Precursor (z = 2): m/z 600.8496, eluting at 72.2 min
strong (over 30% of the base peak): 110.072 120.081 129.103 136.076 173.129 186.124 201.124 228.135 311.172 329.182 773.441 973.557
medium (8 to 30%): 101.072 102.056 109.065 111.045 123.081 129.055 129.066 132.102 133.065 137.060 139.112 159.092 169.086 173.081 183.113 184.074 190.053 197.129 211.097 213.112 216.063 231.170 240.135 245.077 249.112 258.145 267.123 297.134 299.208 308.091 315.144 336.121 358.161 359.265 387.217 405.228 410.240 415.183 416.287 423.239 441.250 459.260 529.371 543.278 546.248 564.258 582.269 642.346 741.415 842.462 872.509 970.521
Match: AGVTVDELGKVL, almost certain, 99%
PTMs: none | Molecular formula: C53H93N13O18 | Monoisotopic mass: 1199.6762 Da | Matched intensity: 34% | Bonds covered: 10 of 11 | Source protein: Phosphatidylethanolamine-binding protein 1 (Pebp1, P70296) | Protein's organism: Mus musculus | Measured neutral mass: 1199.685 Da
Annotation:
y7	773.441
b4-H2O	311.172
b3	228.135
y9	973.557
b4	329.182
y1	132.102
y4	416.287
y8	872.509
y2	231.170
b5-H2O	410.240
internal LGK	299.208
b2	129.066
b6	543.278
immonium E	102.056
internal GVT-H2O	240.135
a2	101.072
internal GVT	258.145
y3	359.265
y5	529.371
internal DEL	358.161
b10	970.521
internal DELG	415.183

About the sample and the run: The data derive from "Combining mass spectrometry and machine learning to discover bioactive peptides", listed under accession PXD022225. Taxon: Mus musculus. No enzymatic digestion preceded the measurement of these peptides. Fragmentation | HCD.